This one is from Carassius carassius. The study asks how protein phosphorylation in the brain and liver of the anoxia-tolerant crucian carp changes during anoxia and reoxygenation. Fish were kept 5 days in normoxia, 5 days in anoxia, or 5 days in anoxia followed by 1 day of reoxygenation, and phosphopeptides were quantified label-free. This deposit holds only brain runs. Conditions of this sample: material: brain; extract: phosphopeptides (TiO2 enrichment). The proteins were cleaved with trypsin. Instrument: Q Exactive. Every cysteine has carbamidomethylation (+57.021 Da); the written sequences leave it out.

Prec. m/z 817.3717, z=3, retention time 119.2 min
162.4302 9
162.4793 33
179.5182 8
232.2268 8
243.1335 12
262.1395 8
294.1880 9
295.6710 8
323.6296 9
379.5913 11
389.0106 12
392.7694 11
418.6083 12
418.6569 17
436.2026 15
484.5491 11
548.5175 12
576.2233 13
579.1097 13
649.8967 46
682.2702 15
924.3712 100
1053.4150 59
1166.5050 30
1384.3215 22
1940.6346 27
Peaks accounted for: y2 +DK at 262.1395 | y4 +SS at 436.2026 | y6 +DM at 682.2702 | y8 +NQ at 924.3712 | y9 +E at 1053.4150 | y10 +L at 1166.5050 | int LE at 243.1335
Top candidate: INQNLNDTLEELENQDMSSDK
Reliability: high, 90%
PTMs: none
Elemental formula: C98H160N28O43S
Theoretical neutral mass: 2449.0915 Da
Cleavages seen: 6 of 20
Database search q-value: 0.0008
Protein match: Myc box-dependent-interacting protein 1 (bin1a, A0A6P6Q4R0)
Position in protein: 260-280
Neutral mass: 2449.093 Da